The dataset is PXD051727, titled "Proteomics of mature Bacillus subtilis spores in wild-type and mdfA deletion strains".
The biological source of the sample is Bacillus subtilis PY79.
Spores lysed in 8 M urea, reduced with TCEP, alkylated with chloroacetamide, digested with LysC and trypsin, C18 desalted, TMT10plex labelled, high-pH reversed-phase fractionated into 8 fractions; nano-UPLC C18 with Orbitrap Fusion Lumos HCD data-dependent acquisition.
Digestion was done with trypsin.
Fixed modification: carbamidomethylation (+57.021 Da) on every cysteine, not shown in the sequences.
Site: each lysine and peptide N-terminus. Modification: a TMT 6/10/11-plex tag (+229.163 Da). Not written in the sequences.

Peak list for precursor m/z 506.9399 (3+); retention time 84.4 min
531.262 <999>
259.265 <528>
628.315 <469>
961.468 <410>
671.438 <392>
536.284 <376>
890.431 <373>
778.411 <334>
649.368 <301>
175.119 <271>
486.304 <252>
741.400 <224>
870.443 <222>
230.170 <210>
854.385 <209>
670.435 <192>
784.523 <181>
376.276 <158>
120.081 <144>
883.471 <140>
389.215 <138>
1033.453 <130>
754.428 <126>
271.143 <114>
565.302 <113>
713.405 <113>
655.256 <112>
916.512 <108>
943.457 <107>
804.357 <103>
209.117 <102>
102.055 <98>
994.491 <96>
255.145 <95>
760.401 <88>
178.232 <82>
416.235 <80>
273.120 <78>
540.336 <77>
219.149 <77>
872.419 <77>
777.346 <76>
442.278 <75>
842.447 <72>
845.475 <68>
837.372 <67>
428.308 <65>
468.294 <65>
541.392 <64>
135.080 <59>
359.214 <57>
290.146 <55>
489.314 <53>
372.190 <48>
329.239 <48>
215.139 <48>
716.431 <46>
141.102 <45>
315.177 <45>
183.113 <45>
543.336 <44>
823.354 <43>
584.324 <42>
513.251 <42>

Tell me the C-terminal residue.
Arginine, i.e. R.

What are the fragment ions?
y1	175.12
y2	290.15
y3	389.22
y4	536.28
y5	649.37
y6	778.41
b1	359.21
b2	416.24
b3	531.26
b4	628.32
b5	741.40
b6	870.44
y2-NH3	273.12
y3-NH3	372.19
y6-H2O	760.40
b3-H2O	513.25
a5	713.41
a6	842.45
imm E	102.06
imm F	120.08
cleaved tag	230.17

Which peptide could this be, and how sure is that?
EGDPLEIFVDR (firm, 99%)

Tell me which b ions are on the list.
b1, b2, b3, b4, b5 and b6.

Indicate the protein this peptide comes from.
Stage V sporulation protein T (spoVT, P37554), residues 30 to 40.

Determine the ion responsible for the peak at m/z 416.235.
The signal at m/z 416.235 is annotated b2: the first 2 residues (EG), charge 1+.

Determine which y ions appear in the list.
y1, y2, y3, y4, y5 and y6.